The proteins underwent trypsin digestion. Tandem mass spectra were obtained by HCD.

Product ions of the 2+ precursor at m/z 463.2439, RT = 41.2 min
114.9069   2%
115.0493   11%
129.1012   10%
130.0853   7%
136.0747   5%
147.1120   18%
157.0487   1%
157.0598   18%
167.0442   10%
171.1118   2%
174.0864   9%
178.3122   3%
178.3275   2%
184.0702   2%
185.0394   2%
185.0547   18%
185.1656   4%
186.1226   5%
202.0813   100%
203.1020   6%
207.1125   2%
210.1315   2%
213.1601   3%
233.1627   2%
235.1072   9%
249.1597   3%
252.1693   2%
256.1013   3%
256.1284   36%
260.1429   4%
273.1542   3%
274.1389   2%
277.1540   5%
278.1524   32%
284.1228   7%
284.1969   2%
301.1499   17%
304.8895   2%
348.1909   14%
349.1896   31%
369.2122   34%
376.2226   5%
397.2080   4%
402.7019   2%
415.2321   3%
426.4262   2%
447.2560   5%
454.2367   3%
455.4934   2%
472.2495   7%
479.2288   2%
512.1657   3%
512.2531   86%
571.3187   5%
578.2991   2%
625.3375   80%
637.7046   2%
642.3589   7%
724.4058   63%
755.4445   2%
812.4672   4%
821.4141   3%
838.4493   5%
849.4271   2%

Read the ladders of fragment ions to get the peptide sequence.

The precursor ion at m/z 463.2439 carries charge 2+, so its neutral mass is 924.473 Da.

Reading the y ions from the C-terminus, with water plus a proton (19.018) as the start:
y1 147.1120: +128.0942 = K
y2 278.1524: +131.0404 = M
y3 349.1896: +71.0372 = A
y4 512.2531: +163.0635 = Y
y5 625.3375: +113.0844 = L/I
y6 724.4058: +99.0683 = V
y7 838.4493: +114.0435 = N
Step from the last y ion to MH+: 87.03 = S

b series (read from the N-terminus; start 1.007, a proton):
b2 202.0813: +201.0740 = tentatively N + S, order unknown
b3 301.1499: +99.0686 = V

So the match is SNVLYAMK, and its mass works out to 924.474 Da. Note that the steps do not separate L from I.

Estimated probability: 0.99
Peak annotations:
129.1012: y1-H2O+
130.0853: y1-NH3+
136.0747: imm. Y
147.1120: y1+
174.0864: a2+
184.0702: b2-H2O+
185.0547: b2-NH3+
185.1656: VL-CO internal
202.0813: b2+
207.1125: YA-CO internal
213.1601: VL internal
235.1072: YA internal
249.1597: LY-CO internal
260.1429: y2-H2O+
273.1542: a3+
277.1540: LY internal
278.1524: y2+
284.1228: b3-NH3+
301.1499: b3+
348.1909: LYA internal
349.1896: y3+
376.2226: VLY internal
397.2080: b4-NH3+
447.2560: VLYA internal
454.2367: p-H2O++
479.2288: LYAM internal
512.2531: y4+
625.3375: y5+
724.4058: y6+
821.4141: y7-NH3+
838.4493: y7+
Apparently also in the isolation window: LGLAVGPNGK (2+, m/z 463.28): b2+ 171.1118, b3+ 284.1969, y4+ 415.2321, y5+ 472.2495, y6+ 571.3187, y7+ 642.3589, y8+ 755.4445